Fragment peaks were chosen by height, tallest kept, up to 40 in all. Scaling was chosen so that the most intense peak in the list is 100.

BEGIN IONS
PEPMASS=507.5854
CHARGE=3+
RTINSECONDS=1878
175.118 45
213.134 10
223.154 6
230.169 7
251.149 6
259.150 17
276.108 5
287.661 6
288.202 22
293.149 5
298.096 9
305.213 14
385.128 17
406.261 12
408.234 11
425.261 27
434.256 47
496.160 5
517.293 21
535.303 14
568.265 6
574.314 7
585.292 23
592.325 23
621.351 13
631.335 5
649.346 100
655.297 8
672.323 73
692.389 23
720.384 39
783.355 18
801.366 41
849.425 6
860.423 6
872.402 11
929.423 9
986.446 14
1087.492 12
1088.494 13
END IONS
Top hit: (tmtpro)-ETGGAESC(cam)HIR
Estimated probability: 0.99
Modified residues: a TMTpro tag on the N-terminus and carbamidomethylation on C8
Chemical formula: C55[13C]7H102N18[15N]2O22S
Precursor error: -2.0 ppm
Protein's organism: Homo sapiens
Neutral mass: 1519.734 Da
Assigned peaks:
mz,ion
175.118,y1
213.134,y3^2
223.154,internal HI-28
251.149,internal HI
288.202,y2
293.149,y4^2
298.096,internal C(cam)H
305.213,intact tag
385.128,internal SC(cam)H
406.261,a1
408.234,y3-17
425.261,y3
434.256,b1
517.293,b2-18
535.303,b2
568.265,y4-17
574.314,b3-18
585.292,y4
592.325,b3
621.351,a4
631.335,b4-18
649.346,b4
655.297,y5-17
672.323,y5
692.389,a5
720.384,b5
783.355,y6-18
801.366,y6
849.425,b6
872.402,y7
929.423,y8
986.446,y9
1087.492,y10
1088.494,y10 iso1

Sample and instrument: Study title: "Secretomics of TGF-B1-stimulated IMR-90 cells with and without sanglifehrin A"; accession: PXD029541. The biological material was derived from Homo sapiens. Enzyme: trypsin.